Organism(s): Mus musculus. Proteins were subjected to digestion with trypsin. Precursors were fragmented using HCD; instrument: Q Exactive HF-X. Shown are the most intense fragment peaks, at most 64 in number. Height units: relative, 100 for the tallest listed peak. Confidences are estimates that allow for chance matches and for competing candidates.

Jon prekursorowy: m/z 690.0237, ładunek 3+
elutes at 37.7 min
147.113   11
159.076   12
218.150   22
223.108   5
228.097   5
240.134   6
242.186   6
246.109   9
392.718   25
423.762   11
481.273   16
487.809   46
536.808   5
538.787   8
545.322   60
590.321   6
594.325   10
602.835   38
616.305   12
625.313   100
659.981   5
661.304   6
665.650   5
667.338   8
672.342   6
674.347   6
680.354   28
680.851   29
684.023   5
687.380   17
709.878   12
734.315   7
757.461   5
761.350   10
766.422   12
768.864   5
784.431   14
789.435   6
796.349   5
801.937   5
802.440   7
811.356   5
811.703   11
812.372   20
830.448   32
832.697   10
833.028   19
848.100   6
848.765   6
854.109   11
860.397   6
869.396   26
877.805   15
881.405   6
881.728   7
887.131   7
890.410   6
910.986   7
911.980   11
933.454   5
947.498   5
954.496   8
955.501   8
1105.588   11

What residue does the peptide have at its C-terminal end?
K, that is, lysine.

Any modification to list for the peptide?
The answer is no.

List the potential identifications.
TGSYGALAEISASKEAQKEK
Est. probability: 99%

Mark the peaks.
147.113 is y1+, 159.076 is b2+, 228.097 is b3-H2O+, 246.109 is b3+, 684.023 is parent-H2O+++, 709.878 is y13++, 766.422 is y14++, 801.937 is y15++, 802.440 is y15++ M+1, 830.448 is y16++, 911.980 is y17++, 955.501 is y18++, 1105.588 is y10+